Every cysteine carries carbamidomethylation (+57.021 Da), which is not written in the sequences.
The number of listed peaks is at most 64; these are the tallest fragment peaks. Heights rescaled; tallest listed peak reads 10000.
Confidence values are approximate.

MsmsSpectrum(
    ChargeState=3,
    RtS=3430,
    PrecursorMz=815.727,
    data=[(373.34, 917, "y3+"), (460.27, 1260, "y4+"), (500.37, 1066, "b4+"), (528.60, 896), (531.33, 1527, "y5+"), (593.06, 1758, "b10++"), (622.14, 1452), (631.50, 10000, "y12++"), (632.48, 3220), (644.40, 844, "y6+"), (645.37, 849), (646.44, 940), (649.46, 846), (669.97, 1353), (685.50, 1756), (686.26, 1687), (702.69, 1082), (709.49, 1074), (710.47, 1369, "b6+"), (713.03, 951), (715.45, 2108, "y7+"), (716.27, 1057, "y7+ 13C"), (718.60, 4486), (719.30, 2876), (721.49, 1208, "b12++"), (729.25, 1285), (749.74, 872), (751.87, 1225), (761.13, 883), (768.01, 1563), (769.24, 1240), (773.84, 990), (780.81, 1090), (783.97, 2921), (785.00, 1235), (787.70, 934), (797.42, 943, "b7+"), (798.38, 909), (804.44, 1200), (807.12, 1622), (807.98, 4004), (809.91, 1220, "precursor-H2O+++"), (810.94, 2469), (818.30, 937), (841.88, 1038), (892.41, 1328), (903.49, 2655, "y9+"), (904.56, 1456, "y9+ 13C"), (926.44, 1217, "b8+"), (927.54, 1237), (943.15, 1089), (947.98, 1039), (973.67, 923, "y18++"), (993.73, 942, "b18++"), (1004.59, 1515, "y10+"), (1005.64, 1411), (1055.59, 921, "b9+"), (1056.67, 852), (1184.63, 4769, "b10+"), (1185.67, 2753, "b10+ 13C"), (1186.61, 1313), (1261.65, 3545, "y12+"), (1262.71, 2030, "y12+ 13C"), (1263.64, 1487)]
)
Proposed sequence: IKEEPLSEEEPCTSTAIASPEK
Probability: 0.99
Also possible: none in contention
Elemental formula: C103H169N25O41S | Calculated monoisotopic mass: 2444.1629 Da | Matched intensity: 45% | Protein match: Nucleolar protein 58 (NOP58, Q9Y2X3) | Observed mass: 2444.159 Da | Peptide ends: one end was not made by the enzyme | Residues the ladder does not order: I1-E4, P5-L6, P11-C12, S14-T15, P20-K22

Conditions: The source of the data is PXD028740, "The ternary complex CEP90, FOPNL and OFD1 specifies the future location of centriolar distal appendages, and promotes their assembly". Species: Homo sapiens. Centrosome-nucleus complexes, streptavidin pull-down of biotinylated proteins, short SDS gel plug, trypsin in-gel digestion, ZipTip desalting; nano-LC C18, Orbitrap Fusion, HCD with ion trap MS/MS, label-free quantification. Sample conditions: strain: HEK293 Flp-In T-REx; material: centrosome-nucleus complexes; extract: streptavidin pull-down (BioID). Enzymatic digestion was performed using trypsin. MS2 spectra: CID, acquired on Orbitrap Fusion. The fragment scans are low resolution (about ±0.5 m/z).